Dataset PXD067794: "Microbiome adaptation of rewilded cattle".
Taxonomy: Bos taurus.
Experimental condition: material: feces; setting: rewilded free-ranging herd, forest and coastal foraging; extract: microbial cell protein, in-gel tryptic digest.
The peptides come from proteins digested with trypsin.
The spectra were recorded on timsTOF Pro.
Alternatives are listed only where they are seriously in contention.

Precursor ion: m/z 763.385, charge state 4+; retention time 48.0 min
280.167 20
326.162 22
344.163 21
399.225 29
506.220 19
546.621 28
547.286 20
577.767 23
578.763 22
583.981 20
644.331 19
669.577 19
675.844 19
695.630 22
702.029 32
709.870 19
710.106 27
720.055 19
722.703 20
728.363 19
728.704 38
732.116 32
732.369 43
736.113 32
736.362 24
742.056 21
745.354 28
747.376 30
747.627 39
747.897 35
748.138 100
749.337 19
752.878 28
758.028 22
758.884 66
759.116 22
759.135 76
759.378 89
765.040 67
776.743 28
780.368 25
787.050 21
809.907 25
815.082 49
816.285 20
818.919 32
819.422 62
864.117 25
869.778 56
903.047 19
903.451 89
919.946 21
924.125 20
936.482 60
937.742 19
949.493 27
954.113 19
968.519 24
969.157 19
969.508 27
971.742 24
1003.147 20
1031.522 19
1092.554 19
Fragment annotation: 818.919 (y14 2+), 583.981 (y15 3+ +I), 776.743 (y20 3+), 815.082 (y21 3+ +D), 344.163 (b3 +M(ox)PV), 280.167 (b3-CH4SO), 758.884 (parent-H2O 4+), 759.135 (parent-H2O 4+ M+1), 819.422 (y14 2+ M+1)
Rank 1: M(ox)PVTYDNGFLFIHTDKPVYTPHQSVK (about even, 60%)
Observed mass: 3049.511 Da